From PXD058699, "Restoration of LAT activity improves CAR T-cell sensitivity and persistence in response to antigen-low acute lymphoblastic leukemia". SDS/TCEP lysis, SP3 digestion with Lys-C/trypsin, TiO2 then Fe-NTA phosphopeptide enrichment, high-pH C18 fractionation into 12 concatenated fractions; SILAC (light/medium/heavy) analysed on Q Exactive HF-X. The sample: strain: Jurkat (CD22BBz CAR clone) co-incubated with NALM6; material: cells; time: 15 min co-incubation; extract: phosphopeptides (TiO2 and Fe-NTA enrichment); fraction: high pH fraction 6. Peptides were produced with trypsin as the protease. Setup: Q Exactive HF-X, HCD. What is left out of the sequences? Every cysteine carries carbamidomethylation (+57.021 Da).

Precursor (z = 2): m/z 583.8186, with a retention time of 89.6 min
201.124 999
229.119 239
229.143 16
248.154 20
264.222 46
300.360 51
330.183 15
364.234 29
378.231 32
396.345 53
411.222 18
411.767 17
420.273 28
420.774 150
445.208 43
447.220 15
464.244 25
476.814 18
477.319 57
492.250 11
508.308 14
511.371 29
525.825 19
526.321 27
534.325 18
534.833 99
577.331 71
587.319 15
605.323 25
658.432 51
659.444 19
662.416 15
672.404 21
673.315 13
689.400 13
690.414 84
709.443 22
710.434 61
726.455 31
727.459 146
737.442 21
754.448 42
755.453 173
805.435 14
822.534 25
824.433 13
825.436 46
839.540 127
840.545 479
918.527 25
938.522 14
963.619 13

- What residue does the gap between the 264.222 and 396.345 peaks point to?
  Here the gap is 132.123, a match for lysine (K) with a SILAC label with its residue mass of 132.120.

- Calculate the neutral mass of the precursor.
  Neutral mass = 2 × (m/z − 1.00728) = 1165.623 Da.

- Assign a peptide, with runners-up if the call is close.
  DILS(ph)FDK(+4)IK(+4) (prob. 99%)

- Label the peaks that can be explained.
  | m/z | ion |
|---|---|
| 201.124 | a2 |
| 229.119 | b2 |
| 248.154 | int(DK(+4)) |
| 264.222 | y2 |
| 364.234 | y6-H3PO4++ |
| 396.345 | y3 |
| 411.222 | b4-H3PO4 |
| 420.774 | y7-H3PO4++ |
| 477.319 | y8-H3PO4++ |
| 508.308 | int(FDK(+4)I) |
| 511.371 | y4 |
| 534.833 | precursor-H3PO4++ |
| 658.432 | y5 |
| 673.315 | b6-H3PO4 |
| 727.459 | y6-H3PO4 |
| 805.435 | b7-H3PO4 |
| 825.436 | y6 |
| 840.545 | y7-H3PO4 |
| 918.527 | b8-H3PO4 |
| 938.522 | y7 |

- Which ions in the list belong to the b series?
  b2.